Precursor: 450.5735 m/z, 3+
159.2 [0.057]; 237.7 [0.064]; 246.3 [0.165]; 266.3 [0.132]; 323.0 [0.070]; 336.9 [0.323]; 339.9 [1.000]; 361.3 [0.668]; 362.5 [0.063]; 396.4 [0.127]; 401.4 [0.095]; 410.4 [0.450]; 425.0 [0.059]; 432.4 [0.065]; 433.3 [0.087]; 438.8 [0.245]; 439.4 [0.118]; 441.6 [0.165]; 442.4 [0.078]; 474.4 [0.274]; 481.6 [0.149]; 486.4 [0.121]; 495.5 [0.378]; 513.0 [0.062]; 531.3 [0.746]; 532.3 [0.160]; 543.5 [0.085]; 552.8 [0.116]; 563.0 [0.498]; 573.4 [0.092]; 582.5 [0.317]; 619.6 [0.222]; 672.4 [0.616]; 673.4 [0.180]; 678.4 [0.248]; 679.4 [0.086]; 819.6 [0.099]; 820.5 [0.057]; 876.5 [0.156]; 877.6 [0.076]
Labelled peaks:
y2 246.3
y3 361.3
y4 474.4
y4^2 237.7
y5 531.3
y5^2 266.3
y6 678.4
y6^2 339.9
y10^2 582.5
b5 543.5
b6 672.4
b6^2 336.9
b7 819.6
b7^2 410.4
b8 876.5
b8^2 438.8
b9^2 495.5
b10^2 552.8
y10-H2O^2 573.4
b7-H2O^2 401.4
b9-H2O^2 486.4
a2 159.2
y3 13C 362.5
y5 13C 532.3
b6 13C 673.4
y6 13C 679.4
b7 13C 820.5
b8 13C 877.6
Ranked matches:
1) SVKDIEFGIDAR, probability 99%
Modifications: none
Formula: C59H96N16O20
Error: -0.0 ppm
Share of listed intensity explained: 81%
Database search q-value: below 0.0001
Order not shown by the fragments: S1-V2, K3-I5, A11-R12

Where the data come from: Species in the dataset: Bathymodiolus thermophilus and Bathymodiolus azoricus. Sample details: material: gill tissue. The peptides result from digestion with trypsin. MS2 resolution: low (0.5 m/z tolerance).